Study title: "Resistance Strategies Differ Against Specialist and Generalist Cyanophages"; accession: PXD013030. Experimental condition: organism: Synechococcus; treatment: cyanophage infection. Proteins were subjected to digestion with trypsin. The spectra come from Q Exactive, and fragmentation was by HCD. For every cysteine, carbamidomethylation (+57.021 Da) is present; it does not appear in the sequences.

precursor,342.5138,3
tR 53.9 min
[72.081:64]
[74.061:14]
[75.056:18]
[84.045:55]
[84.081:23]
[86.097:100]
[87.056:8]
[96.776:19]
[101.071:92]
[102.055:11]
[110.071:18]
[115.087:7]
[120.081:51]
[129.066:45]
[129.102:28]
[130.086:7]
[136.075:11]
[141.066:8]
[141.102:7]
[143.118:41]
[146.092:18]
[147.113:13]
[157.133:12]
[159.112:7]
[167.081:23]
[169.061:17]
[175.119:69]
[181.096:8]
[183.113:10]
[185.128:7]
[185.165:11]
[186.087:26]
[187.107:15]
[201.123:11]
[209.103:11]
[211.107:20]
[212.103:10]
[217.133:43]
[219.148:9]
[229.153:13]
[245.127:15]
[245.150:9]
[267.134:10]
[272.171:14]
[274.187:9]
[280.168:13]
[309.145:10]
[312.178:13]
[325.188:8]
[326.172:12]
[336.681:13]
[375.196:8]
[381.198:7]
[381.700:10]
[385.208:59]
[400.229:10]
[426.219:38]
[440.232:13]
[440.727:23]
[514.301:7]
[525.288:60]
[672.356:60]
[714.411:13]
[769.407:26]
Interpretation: AGQPFVNHR
Confidence: 0.99
Other candidates: n/a
Modifications: none | Molecular formula: C45H68N16O12 | Calculated mass: 1024.5203 Da | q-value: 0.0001 | Neutral mass: 1024.520 Da | Residues whose order the peaks leave open: A1-G2
Peak identities: 175.119: y1, 312.178: y2, 426.219: y3, 525.288: y4, 672.356: y5, 336.681: y5++, 769.407: y6, 385.208: y6++, 129.066: b2, 440.727: y7-NH3++, 101.071: a2, 186.087: internal GQ, 217.133: internal PF-CO, 245.127: internal PF, 72.081: V immonium, 84.045: Q-NH3 immonium, 87.056: N immonium, 110.071: H immonium, 120.081: F immonium